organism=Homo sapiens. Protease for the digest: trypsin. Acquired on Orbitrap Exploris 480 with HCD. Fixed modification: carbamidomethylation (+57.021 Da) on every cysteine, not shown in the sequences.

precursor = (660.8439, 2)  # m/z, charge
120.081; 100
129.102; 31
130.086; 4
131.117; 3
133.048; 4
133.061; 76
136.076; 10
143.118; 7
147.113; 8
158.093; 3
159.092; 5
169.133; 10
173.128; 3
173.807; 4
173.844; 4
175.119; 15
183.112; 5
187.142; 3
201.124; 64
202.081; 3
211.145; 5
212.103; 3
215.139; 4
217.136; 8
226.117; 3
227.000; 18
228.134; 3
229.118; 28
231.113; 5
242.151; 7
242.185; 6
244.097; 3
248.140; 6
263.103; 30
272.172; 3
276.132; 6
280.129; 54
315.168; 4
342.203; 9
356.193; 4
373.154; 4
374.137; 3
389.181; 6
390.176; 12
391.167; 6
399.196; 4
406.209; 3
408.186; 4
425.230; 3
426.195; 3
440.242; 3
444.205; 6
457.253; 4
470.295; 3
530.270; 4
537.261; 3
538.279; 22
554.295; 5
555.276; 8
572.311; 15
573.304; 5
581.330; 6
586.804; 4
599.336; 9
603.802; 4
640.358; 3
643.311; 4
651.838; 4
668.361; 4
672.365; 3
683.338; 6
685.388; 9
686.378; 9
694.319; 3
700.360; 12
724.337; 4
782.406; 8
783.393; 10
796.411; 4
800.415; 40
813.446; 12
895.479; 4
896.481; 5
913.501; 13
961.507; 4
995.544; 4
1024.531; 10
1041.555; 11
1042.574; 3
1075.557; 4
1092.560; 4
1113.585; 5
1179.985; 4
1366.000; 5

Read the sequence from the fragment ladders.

The precursor has m/z 660.8439 and charge 2+, which gives a neutral mass of 1319.673 Da.

y series, C-terminal end first, starting from the mass of water plus a proton (19.018):
y1 133.061: +114.043 = N
y2 280.129: +147.068 = F
y3 408.186: +128.057 = Q
y ion 1092.560: +684.374 = unidentified residues
Subtract the last y ion from the whole peptide (MH+): 228.12 = a gap (could be D + L/I, or E + V, in either order)

b series, N-terminal end first, starting from the mass of a proton (1.007):
b2 229.118: +228.111 = a gap (could be D + L/I, or E + V, or M + P, in either order)
b3 342.203: +113.085 = L/I
b4 470.295: +128.092 = K
b5 599.336: +129.041 = E
b6 686.378: +87.042 = S
b7 800.415: +114.037 = N
b8 913.501: +113.086 = L/I
b9 1041.555: +128.054 = Q
From: last b ion; to: whole peptide (MH+ - H2O); difference: 261.11 = a gap (could be F + N, in either order)

These steps get as far as {228.111}LKESNLQFN, leaving the gaps open. I and L are not distinguished.

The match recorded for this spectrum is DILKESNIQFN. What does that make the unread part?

Gap 228.111 -> DI (228.111)
The peptide's calculated mass is 1319.672 Da.

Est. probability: 0.99
Fragment ions: 133.061 [y1 +N]; 280.129 [y2 +F]; 408.186 [y3 +Q]; 1092.560 [y9]; 229.118 [b2 +DI]; 342.203 [b3 +L]; 470.295 [b4 +K]; 599.336 [b5 +E]; 686.378 [b6 +S]; 800.415 [b7 +N]; 913.501 [b8 +I]; 457.253 [b8(2+)]; 1041.555 [b9 +Q]; 263.103 [y2-17]; 390.176 [y3-18]; 391.167 [y3-17]; 1075.557 [y9-17]; 538.279 [y9-17(2+)]; 581.330 [b5-18]; 668.361 [b6-18]; 782.406 [b7-18]; 783.393 [b7-17]; 895.479 [b8-18]; 896.481 [b8-17]; 1024.531 [b9-17]; 201.124 [a2]; 651.838 [parent-18(2+)]; 202.081 [internal SN]; 228.134 [internal NI]; 242.151 [internal IQ]; 242.185 [internal LK]; 248.140 [internal QF-28]; 276.132 [internal QF]; 315.168 [internal SNI]; 356.193 [internal NIQ]; 444.205 [internal ESNI]; 120.081 [imm F]